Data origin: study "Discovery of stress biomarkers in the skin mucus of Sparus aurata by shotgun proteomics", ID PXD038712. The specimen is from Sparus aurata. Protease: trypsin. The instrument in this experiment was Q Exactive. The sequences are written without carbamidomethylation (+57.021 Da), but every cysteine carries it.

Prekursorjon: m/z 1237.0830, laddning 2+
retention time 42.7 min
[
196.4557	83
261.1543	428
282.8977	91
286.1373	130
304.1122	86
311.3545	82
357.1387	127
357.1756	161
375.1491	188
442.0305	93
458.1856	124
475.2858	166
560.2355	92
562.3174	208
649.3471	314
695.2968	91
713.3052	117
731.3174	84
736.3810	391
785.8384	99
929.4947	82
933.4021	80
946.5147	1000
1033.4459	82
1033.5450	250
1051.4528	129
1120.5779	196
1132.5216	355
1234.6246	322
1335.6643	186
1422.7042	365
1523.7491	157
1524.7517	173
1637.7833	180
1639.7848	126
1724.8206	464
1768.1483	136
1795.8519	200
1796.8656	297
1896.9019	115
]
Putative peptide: TTTASDTASNTSTNSSPLSSSTINK [high]
Modifications: none | Formula: C97H165N29O46 | Monoisotopic mass: 2472.1463 Da | Precursor neutral mass: 2472.151 Da | Stretches of unproven order: T1-D6, P17-L18, T22-I23, N24-K25
Labelled peaks:
m/z 946.51: y9
m/z 1724.82: y17
m/z 261.15: y2
m/z 736.38: y7
m/z 1422.70: y14
m/z 1234.62: y12
m/z 649.35: y6
m/z 1796.87: y18 isotope
m/z 1033.55: y10
m/z 562.32: y5
m/z 1795.85: y18
m/z 1120.58: y11
m/z 375.15: internal TASD
m/z 1335.66: y13
m/z 1637.78: y16
m/z 1524.75: y15 isotope
m/z 475.29: y4
m/z 357.18: b4-H2O
m/z 1523.75: y15
m/z 286.14: b3-H2O
m/z 1051.45: b11
m/z 1896.90: y19
m/z 304.11: internal SDT
m/z 731.32: b8-H2O
m/z 929.49: y9-NH3
m/z 1033.45: b11-H2O